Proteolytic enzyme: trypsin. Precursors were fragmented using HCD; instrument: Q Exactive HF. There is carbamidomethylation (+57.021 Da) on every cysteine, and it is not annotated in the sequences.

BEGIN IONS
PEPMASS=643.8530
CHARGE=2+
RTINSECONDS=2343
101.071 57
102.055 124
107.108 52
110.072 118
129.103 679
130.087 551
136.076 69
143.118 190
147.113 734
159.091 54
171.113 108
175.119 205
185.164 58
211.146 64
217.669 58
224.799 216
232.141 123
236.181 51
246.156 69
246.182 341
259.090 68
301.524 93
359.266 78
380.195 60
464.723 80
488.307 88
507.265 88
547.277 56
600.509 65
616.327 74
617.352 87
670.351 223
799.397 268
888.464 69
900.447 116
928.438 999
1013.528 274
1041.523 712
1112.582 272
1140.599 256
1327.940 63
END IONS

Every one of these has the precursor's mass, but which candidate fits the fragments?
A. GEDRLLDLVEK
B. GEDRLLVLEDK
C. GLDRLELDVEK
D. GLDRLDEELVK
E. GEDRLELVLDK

D fits best.

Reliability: near certain
Peak assignments:
ion	m/z
immonium E	102.055
y1-H2O	129.103
y1-NH3	130.087
a2	143.118
y1	147.113
b2	171.113
y2	246.182
y3	359.266
b8^2+	464.723
y4	488.307
y5	617.352
b6	670.351
b7	799.397
a8	900.447
b8	928.438
a9	1013.528
b9	1041.523
b10	1140.599